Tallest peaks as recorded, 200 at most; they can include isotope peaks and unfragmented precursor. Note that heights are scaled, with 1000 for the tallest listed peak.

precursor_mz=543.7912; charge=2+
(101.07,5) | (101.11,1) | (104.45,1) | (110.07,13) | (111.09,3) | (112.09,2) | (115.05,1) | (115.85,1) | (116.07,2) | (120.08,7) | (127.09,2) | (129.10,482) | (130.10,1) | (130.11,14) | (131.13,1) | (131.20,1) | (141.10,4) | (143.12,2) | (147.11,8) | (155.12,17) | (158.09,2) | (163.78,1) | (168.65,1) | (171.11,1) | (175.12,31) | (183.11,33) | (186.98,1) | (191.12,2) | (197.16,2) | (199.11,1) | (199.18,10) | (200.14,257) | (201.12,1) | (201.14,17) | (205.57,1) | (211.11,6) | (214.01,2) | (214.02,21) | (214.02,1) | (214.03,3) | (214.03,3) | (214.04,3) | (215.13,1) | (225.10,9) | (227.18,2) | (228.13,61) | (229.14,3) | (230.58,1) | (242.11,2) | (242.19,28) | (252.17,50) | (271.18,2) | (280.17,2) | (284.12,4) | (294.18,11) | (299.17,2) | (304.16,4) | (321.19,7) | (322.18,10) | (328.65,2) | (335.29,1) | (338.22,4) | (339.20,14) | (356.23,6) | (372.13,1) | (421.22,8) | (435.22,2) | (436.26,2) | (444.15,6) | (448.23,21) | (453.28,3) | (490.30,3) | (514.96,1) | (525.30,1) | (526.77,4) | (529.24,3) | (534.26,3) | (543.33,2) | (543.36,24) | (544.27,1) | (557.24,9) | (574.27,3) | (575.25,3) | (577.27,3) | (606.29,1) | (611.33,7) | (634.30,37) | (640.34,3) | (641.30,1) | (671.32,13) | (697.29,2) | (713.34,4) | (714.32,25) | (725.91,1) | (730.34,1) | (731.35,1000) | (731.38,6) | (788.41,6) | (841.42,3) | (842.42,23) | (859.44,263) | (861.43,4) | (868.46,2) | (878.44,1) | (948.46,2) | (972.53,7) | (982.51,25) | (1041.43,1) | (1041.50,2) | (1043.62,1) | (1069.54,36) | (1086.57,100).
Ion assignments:
y1 +R: 175.12
y3 +C[Carbamidomethyl]L: 448.23
y4 +E: 577.27
y5 +G: 634.30
y6 +P: 731.35
y7 +K: 859.44
y8 +L: 972.53
b2 +NL: 228.13
b3 +K: 356.23
b4 +P: 453.28
y1-NH3: 158.09
y2-NH3: 271.18
y6-H2O: 713.34
y6-NH3: 714.32
y7-NH3: 842.42
y7-H2O²⁺: 421.22
b2-NH3: 211.11
b3-H2O: 338.22
b3-NH3: 339.20
b4-NH3: 436.26
a2: 200.14
p: 1086.57
int LK: 242.19
int PGE: 284.12
int PGEC[Carbamidomethyl]: 444.15
int PGEC[Carbamidomethyl]L: 557.24
immonium K: 101.11
immonium R-NH3: 112.09
a2 M+1: 201.14
b2 M+1: 229.14
Best candidate: NLKPGEC[Carbamidomethyl]LR
Est. probability: 99%
Alternatives: none found
Elemental formula: C45H79N15O14S | Calculated monoisotopic mass: 1085.5652 Da | Precursor error: +2.5 ppm | Explained intensity: 68% | Protein: Galectin-1 (LGALS1, P09382) | Position in protein: 11-19 | Precursor neutral mass: 1085.568 Da

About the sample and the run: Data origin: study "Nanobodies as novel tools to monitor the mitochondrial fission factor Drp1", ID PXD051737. The sample originates from Homo sapiens. Digestion: trypsin. Measurements were performed with Q Exactive HF as the instrument. Note that fragments of known charge are reported as if singly charged.